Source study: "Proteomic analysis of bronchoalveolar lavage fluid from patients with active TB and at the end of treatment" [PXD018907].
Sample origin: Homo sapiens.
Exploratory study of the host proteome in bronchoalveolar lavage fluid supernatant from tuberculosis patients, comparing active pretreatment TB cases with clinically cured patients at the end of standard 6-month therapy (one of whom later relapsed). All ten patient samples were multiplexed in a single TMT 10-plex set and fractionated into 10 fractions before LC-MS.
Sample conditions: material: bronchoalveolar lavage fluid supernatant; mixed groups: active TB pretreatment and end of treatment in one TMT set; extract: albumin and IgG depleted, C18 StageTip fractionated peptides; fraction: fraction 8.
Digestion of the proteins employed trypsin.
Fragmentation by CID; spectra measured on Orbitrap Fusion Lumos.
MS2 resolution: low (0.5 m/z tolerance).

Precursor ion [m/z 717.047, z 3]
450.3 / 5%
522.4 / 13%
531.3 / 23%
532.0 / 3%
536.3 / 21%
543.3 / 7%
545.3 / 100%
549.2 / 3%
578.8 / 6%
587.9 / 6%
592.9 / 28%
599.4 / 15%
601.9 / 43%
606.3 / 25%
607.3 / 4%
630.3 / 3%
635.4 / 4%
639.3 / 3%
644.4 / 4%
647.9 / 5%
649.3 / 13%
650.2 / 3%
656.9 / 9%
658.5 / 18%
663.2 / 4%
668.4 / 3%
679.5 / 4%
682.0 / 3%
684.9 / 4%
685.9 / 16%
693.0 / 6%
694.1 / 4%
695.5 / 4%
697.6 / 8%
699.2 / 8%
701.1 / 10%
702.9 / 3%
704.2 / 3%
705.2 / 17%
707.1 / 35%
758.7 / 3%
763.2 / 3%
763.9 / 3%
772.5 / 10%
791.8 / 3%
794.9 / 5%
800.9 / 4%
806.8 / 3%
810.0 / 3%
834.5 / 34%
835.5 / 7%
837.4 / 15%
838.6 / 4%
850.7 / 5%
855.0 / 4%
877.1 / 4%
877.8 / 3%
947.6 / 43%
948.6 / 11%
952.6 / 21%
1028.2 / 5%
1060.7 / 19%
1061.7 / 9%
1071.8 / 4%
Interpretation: (+229.16)-IAEYMN(+0.98)HLIDIGVAGFR
Estimated confidence: confident
Mods: a TMT 6/10/11-plex tag on the N-terminus and deamidation on N6 | Molecular formula: C95[13C]4H154N23[15N]O27S | Bond coverage: 9 of 16 | Precursor neutral mass: 2148.119 Da | Stretches of unproven order: I1-E3, Y4-M5, D10-I11, A14-R17
Assigned peaks: y4 = 450.3 | y5 = 549.2 | y6 = 606.3 | y8 = 834.5 | y9 = 947.6 | y10 = 1060.7 | y11^2 = 599.4 | y12^2 = 656.9 | b3 = 543.3 | b5 = 837.4 | b6 = 952.6 | b7^2 = 545.3 | b8^2 = 601.9 | b9^2 = 658.5 | b11^2 = 772.5 | b8-18^2 = 592.9 | b9-18^2 = 649.3 | b10-18^2 = 707.1 | y5-18 or y10^2 = 531.3 | y6 13C = 607.3 | y8 13C = 835.5 | y9 13C = 948.6 | y10 13C = 1061.7